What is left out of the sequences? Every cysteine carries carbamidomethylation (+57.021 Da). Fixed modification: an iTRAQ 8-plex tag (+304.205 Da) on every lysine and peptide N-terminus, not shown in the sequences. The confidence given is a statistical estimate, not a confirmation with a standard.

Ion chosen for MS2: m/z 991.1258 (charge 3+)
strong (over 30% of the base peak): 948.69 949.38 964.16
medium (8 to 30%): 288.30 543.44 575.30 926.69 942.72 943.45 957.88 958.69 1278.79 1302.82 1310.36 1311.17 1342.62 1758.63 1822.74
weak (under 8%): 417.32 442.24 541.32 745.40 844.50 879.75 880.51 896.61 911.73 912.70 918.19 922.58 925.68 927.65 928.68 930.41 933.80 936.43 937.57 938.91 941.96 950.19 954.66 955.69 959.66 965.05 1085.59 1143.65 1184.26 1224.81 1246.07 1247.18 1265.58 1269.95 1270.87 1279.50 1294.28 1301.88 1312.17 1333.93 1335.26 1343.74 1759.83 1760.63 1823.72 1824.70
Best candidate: HVSSEEAM(ox)RECADM(ox)TRAQEELR
ID confidence: strong, 90%
Molecular formula: C110[13C]7H195N38[15N]O45S3
Calculated mass: 2970.3537 Da
Precursor error: +0.6 ppm
Intensity explained: 20%
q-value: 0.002
Neutral mass: 2970.356 Da
Residues whose order the peaks leave open: S3-E5, E6-A7, M8-D13, M14-R16, A17-E19, L21-R22
Labelled peaks: 964.16 -> y15++ | 575.30 -> y9++ | 1822.74 -> b13 | 1342.62 -> b20++ | 288.30 -> y2 | 442.24 -> b1 | 745.40 -> y6 | 1823.72 -> b13 M+1 | 844.50 -> b5 | 541.32 -> b2 | 417.32 -> y3 | 1265.58 -> y21++

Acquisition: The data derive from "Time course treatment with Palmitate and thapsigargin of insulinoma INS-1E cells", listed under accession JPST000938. The sample analysed here came from Rattus rattus. Conditions of this sample: material: INS-1E insulinoma cells; strain: INS-1E. Cleaved with trypsin. Instrument: LTQ Orbitrap Velos, CID. Low-resolution MS/MS; allow 0.5 m/z on fragment masses.